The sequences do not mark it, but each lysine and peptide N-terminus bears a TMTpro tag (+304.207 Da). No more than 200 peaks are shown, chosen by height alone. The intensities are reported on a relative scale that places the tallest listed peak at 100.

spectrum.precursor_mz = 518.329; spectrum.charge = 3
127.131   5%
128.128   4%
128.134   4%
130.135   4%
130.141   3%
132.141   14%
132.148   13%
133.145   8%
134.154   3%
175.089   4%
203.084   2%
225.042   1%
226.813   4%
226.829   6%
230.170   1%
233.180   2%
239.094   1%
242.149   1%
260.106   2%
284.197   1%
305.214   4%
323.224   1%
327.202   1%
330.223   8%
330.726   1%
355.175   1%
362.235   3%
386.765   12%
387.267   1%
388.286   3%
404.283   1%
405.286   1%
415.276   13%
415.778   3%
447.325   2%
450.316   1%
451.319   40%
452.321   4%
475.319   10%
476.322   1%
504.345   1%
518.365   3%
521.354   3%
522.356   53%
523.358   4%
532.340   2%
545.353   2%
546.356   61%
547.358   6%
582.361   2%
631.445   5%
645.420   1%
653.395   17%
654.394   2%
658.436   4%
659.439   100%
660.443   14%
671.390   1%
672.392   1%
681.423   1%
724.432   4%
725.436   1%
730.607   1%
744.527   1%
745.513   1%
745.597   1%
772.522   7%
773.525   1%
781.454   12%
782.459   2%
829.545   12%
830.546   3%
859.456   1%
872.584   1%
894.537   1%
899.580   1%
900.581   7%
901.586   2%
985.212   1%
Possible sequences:
1. GLALIGAMAK, 0.99
Cleavages seen: 9 of 9
Protein match: Lipoprotein (Bd3144, Q6MIL1)
Residues: 124-133
Taxon: Bdellovibrio bacteriovorus
Observed mass: 1551.965 Da
Annotated peaks:
127.13 reporter ion
128.13 reporter ion
128.13 reporter ion
130.14 reporter ion
130.14 reporter ion
132.14 reporter ion
132.15 reporter ion
133.15 reporter ion
134.15 reporter ion
175.09 AM-CO internal
203.08 AM internal
242.15 IGA internal
260.11 GAM internal
284.20 LIG internal
305.21 intact tag
327.20 y3^2
362.24 b1
447.33 a2
451.32 y1
452.32 y1 13C
475.32 b2
476.32 b2 13C
504.35 y2-H2O
522.36 y2
523.36 y2 13C
546.36 b3
547.36 b3 13C
631.45 a4
653.40 y3
654.39 y3 13C
659.44 b4
660.44 b4 13C
724.43 y4
725.44 y4 13C
744.53 a5
772.52 b5
773.53 b5 13C
781.45 y5
782.46 y5 13C
829.55 b6
830.55 b6 13C
872.58 a7
894.54 y6
900.58 b7
901.59 b7 13C

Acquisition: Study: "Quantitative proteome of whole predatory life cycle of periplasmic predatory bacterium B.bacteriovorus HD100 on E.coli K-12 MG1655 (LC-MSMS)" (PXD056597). The origin of the sample is Bdellovibrio bacteriovorus HD100. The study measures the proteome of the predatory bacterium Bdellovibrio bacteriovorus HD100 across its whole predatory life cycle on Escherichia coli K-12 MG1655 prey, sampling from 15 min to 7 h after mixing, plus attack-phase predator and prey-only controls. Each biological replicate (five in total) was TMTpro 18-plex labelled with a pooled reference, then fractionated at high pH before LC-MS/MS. The sample: strain: HD100 and K-12 MG1655; material: cell pellet; genotype: wild type; medium: Ca/HEPES buffer. Enzyme used for proteolysis: trypsin. Data acquired on Orbitrap Fusion Lumos.